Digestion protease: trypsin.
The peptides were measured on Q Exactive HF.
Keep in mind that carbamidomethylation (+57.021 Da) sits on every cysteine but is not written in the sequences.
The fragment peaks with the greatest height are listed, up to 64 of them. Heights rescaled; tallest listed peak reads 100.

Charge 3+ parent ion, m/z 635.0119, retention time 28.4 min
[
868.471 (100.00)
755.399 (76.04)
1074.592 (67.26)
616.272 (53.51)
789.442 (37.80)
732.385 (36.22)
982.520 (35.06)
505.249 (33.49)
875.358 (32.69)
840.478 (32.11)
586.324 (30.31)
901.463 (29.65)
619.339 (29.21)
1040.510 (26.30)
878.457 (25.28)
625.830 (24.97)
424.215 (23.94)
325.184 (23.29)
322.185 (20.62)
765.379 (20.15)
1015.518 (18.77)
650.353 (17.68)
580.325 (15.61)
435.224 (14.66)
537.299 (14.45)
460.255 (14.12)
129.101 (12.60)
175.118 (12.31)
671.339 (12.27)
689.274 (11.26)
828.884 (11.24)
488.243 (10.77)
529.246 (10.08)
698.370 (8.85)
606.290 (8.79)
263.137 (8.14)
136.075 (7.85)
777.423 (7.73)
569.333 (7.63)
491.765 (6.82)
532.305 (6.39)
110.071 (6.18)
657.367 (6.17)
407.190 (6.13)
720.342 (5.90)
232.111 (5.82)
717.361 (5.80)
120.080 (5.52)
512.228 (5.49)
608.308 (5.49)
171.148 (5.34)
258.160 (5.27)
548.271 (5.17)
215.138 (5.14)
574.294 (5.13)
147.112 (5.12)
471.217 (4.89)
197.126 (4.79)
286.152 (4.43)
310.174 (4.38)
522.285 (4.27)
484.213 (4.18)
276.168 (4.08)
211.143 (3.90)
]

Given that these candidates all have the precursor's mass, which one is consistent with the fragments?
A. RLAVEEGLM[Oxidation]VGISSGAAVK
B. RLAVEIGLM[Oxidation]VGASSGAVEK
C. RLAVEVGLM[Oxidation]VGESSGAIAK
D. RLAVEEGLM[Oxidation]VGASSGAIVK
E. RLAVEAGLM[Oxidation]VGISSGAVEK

Answer: A

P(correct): 99%
Annotation: 129.101 y1-H2O, 147.112 y1, 276.168 b5-H2O²⁺, 310.174 y7²⁺, 532.305 y6, 569.333 b5, 619.339 y7, 698.370 b6, 755.399 b7, 789.442 y9, 868.471 b8, 1015.518 b9